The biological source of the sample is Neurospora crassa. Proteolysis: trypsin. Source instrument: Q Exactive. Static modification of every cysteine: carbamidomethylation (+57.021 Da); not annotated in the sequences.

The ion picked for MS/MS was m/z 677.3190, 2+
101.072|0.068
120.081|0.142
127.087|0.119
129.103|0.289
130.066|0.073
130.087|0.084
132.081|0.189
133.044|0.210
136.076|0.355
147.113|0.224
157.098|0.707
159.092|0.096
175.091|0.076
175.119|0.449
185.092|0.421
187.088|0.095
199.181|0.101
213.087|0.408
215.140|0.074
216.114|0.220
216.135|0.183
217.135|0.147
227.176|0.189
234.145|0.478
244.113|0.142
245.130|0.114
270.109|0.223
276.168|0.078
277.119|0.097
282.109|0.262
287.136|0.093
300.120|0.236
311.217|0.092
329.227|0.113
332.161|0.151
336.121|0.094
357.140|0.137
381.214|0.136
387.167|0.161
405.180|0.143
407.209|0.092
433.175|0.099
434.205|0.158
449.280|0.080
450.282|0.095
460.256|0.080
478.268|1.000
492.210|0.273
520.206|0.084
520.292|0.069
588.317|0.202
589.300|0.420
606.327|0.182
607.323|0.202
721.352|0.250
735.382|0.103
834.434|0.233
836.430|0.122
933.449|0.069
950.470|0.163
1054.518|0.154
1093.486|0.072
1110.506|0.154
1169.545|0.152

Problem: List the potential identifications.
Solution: SPDGYIDQPFSK (99%)

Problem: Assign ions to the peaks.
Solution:
478.268  y4
157.098  a2
234.145  y2
185.092  b2
589.300  y5-17
213.087  internal PD
136.076  Y immonium
129.103  y1-18
492.210  a5
282.109  b3-18
721.352  y6
300.120  b3
834.434  y7
147.113  y1
270.109  internal PDG
588.317  y5-18
216.135  y2-18
606.327  y5
1054.518  y9
1169.545  y10
332.161  internal PFS
217.135  internal PF-28
120.081  F immonium
357.140  b4
381.214  y3
245.130  internal PF
433.175  internal PDGY
336.121  internal DGY
520.206  b5
130.087  y1-17
460.256  y4-18
101.072  Q immonium

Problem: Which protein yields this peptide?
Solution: 12-oxophytodienoate reductase 1 (mig-3, Q7RWB4), residues 358 to 369.

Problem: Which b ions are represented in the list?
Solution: b2, b3, b4 and b5.

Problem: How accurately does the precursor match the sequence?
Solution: theoretical_mz=677.3197; error=-1.0 ppm.